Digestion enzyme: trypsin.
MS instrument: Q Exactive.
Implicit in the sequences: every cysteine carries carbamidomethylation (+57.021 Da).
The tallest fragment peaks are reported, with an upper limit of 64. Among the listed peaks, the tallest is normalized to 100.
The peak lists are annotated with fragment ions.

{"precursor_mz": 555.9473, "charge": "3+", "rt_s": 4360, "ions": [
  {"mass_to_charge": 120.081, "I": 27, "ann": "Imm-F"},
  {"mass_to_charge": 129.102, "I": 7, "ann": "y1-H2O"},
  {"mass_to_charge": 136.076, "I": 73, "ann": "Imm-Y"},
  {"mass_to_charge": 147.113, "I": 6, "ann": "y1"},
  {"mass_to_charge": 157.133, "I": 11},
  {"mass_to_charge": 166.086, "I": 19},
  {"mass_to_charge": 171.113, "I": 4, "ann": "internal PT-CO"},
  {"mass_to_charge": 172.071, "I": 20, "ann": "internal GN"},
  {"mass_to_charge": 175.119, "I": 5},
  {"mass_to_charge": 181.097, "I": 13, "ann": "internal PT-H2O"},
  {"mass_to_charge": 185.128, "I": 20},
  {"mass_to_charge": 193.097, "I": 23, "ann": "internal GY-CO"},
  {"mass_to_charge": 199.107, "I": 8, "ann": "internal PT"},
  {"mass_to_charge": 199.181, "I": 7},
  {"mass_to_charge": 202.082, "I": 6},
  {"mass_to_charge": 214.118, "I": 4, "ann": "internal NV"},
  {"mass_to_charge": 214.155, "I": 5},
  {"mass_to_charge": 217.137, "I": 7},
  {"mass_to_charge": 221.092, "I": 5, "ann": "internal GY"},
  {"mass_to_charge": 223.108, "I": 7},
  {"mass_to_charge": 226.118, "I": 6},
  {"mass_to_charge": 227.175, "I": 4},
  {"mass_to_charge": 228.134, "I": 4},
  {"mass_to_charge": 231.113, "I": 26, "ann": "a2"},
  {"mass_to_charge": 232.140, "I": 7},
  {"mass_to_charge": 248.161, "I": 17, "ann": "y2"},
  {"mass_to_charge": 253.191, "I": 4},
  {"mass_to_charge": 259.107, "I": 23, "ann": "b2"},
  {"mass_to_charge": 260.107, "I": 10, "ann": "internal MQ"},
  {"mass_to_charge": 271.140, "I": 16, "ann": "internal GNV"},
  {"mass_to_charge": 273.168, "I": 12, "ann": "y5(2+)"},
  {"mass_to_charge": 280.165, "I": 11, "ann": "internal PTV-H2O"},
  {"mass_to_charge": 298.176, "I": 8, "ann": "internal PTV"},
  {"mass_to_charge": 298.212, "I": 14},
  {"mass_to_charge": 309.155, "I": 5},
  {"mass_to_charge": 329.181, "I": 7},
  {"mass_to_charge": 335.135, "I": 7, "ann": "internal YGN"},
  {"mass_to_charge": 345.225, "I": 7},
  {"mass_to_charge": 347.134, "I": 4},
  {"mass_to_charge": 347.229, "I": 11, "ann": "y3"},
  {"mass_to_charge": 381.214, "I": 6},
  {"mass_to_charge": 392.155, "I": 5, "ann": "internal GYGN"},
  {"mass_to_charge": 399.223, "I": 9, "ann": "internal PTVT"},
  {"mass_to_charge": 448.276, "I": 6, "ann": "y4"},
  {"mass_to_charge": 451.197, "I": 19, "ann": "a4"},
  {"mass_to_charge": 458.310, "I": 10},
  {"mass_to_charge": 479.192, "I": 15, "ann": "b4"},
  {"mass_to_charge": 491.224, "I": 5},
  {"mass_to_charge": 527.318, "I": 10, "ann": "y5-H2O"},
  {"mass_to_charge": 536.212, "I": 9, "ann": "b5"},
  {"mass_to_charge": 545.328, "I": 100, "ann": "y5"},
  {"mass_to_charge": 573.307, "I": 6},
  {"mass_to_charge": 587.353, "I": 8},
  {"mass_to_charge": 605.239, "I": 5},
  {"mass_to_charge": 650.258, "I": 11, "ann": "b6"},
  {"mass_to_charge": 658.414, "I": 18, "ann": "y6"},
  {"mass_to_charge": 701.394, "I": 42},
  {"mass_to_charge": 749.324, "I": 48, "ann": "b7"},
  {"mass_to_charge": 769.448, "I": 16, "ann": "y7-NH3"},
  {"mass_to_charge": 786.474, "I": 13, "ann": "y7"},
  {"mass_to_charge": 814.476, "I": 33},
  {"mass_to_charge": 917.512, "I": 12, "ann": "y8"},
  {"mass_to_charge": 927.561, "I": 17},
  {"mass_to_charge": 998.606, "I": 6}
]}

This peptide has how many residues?
The peptide is 15 residues long.

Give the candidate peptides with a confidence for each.
* [Gln->pyro-Glu]-QFGYGNVMQIPTVTK | very high, 99%
Probably mixed in: LALLNEIIGR (2+, m/z 556.34): y1 175.119, b2 185.128, y2 232.140, b3 298.212, y3 345.225, y4 458.310, y5 587.353, y6 701.394, y7 814.476, y8 927.561, y9 998.606